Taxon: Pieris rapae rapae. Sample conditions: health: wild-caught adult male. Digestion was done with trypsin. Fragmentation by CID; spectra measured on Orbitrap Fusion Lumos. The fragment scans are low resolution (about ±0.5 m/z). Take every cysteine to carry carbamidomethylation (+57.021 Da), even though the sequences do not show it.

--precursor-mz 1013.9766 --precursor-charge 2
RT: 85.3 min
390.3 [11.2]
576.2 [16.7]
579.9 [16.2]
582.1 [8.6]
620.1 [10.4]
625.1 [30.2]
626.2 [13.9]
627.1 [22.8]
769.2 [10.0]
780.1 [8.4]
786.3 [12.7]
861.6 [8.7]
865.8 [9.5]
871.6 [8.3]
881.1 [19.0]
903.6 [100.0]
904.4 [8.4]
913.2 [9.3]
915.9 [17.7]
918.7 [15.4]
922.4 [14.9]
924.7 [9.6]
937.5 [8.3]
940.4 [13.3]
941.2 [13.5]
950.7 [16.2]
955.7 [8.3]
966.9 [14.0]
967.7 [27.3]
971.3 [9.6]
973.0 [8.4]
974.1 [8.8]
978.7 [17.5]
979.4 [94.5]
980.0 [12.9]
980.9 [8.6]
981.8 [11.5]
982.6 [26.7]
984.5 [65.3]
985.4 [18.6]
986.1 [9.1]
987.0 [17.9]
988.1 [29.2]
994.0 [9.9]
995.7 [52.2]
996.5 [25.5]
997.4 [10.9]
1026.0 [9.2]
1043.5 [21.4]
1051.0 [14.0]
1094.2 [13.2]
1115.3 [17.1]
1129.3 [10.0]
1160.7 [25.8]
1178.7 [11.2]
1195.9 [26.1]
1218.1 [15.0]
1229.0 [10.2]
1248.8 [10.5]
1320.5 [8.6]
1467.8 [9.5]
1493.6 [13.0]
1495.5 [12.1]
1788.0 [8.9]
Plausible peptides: {"SADLFTYNMPTPLGEGGTR": "strong"}
PTMs: none
Formula: C88H135N23O30S
Calculated mass: 2025.9466 Da
Precursor mass error: -3.9 ppm
Matched intensity: 17%
Bonds covered: 6 of 18
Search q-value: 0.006
Neutral mass: 2025.939 Da
Residues whose order the peaks leave open: S1-F5, T6-N8, P10-T11, P12-L13, G14-E15, G16-R19
Identified fragments: {"y4": 390.3, "y6": 576.2, "y8-NH3": 769.2, "y8": 786.3, "y10": 984.5, "y10+i": 985.4, "b9": 1043.5, "y11": 1115.3, "b12-H2O": 1320.5, "y14": 1493.6}